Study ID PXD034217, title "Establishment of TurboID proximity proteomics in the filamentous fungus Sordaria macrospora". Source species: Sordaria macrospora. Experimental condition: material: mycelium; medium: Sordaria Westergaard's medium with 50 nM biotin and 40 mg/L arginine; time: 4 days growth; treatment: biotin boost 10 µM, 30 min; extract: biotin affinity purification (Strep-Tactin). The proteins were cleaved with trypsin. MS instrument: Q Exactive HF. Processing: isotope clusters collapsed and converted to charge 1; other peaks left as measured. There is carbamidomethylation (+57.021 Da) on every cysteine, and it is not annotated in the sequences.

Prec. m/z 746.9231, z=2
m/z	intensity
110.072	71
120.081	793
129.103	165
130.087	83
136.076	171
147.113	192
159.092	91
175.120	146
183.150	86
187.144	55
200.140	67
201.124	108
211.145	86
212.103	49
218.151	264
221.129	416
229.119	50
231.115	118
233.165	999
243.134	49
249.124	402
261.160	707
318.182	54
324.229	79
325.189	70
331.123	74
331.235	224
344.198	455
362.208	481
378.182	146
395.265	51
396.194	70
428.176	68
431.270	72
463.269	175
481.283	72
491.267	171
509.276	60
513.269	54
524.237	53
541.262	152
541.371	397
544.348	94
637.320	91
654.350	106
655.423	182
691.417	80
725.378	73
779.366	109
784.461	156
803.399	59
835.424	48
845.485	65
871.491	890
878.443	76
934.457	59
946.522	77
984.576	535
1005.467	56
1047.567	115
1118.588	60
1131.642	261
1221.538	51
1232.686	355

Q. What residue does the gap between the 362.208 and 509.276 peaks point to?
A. Spacing 147.068 -> phenylalanine (F), residue mass 147.068.

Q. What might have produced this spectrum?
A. LFTFISENPIIAK
Chance of being right: 99%
Could also be: n/a

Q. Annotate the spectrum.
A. a2 = 233.17, y8 = 871.49, immonium F = 120.08, b2 = 261.16, y9 = 984.58, b3 = 362.21, b3-H2O = 344.20, internal FT-CO = 221.13, internal FT = 249.12, y5 = 541.37, y11 = 1232.69, y2 = 218.15, y10 = 1131.64, y3 = 331.24, y1 = 147.11, b4-H2O = 491.27, y1-H2O = 129.10, y7 = 784.46, internal FTF-H2O = 378.18, internal FT-H2O = 231.12, y2-NH3 = 201.12, internal PI-CO = 183.15, internal PI = 211.15, y1-NH3 = 130.09, internal PII = 324.23, internal SEN = 331.12, a4 = 481.28, internal NPI = 325.19, internal FTF = 396.19, internal SENP = 428.18, y2-H2O = 200.14, b4 = 509.28, internal PIIA = 395.27, internal NP = 212.10

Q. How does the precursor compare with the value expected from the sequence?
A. Taking 746.9241 as the calculated m/z, the error equals -1.4 ppm.